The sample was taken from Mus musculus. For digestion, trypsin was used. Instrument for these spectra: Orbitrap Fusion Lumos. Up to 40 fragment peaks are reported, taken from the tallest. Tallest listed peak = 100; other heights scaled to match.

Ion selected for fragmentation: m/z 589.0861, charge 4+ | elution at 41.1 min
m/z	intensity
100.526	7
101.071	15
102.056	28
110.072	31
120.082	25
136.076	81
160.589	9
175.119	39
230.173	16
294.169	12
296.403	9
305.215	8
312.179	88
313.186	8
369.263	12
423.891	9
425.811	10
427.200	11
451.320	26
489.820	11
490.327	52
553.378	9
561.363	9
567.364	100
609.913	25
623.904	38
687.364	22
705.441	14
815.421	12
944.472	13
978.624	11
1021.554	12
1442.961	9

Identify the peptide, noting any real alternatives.
* [+304.2071]-K[+304.2071]IEPGLYEQFIDHR 99%

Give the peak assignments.
y1+ +R = 175.119; y2+ +H = 312.179; y3+ +D = 427.200; y5+ +FI = 687.364; y6+ +Q = 815.421; y7+ +E = 944.472; b1++ +[+304.2071]-K[+304.2071] = 369.263; b2++ +I = 425.811; b3++ +E = 490.327; b5++ +PG = 567.364; b6++ +L = 623.904; b7++ +Y = 705.441; y2-H2O+ = 294.169; imm Q = 101.071; imm E = 102.056; imm H = 110.072; imm F = 120.082; imm Y = 136.076; whole tag = 305.215

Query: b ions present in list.
b1, b2, b3, b5, b6 and b7.

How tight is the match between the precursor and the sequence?
m/z (calc) = 589.0845; error = +2.8 ppm.

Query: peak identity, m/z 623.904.
The peak at m/z 623.904 belongs to b6++, i.e. the first 6 residues (KIEPGL), charge 2+.